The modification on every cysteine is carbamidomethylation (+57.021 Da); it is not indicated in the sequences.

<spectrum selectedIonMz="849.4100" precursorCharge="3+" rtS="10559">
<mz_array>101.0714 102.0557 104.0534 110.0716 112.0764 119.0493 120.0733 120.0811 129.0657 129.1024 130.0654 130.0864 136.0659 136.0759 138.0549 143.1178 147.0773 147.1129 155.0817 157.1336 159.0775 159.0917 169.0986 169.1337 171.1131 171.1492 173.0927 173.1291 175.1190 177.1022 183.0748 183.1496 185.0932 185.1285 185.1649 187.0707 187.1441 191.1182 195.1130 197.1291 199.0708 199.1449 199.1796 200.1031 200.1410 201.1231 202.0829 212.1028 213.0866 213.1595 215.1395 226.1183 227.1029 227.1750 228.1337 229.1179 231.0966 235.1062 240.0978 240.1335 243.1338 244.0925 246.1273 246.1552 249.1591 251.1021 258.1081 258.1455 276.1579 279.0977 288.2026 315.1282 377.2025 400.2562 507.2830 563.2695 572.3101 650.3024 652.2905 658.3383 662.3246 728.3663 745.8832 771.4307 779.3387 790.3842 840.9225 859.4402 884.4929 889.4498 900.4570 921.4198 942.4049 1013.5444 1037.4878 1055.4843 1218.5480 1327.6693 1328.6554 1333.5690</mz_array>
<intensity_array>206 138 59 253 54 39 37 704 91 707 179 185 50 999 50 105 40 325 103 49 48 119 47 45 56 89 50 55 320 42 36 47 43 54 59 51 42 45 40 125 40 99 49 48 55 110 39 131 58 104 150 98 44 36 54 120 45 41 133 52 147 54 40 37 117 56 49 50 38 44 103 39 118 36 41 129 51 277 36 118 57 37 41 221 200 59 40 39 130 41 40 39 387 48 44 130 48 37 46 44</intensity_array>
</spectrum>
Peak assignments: [(136.0759, "Y immonium"), (129.1024, "y1-H2O"), (942.4049, "y8"), (147.1129, "y1"), (650.3024, "y6"), (771.4307, "b7"), (101.0714, "Q immonium"), (779.3387, "y7"), (130.0864, "y1-NH3"), (102.0557, "E immonium"), (1055.4843, "y9"), (884.4929, "b8"), (563.2695, "y5"), (658.3383, "b6"), (377.2025, "y3"), (155.0817, "b2-H2O"), (258.1455, "y2-H2O"), (173.0927, "b2"), (1218.5480, "y10"), (1013.5444, "b9"), (1037.4878, "y9-H2O"), (1333.5690, "y11"), (507.2830, "b9++"), (745.8832, "b13++"), (315.1282, "internal QAD"), (276.1579, "y2"), (1327.6693, "b12"), (400.2562, "b4")]
Likeliest peptide: TAKVEEILEQADYLYESGETEK as its M+1 isotope
Confidence in the match: moderate
Alternatives: TAKVEEILEQ(deam)ADYLYESGETEK, very low
The extra dalton could be deamidation or an isotope peak.
From protein: Regulator of microtubule dynamics protein 1 (RMDN1, Q96DB5) | Organism: Homo sapiens | Neutral mass: 2545.208 Da (M+1 peak)

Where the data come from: The sample derives from Homo sapiens. Sample conditions: material: peripheral blood mononuclear cells; treatment: untreated control; extract: cytoplasmic proteins; method: LC-MS/MS, Q Exactive. Ions fragmented via HCD.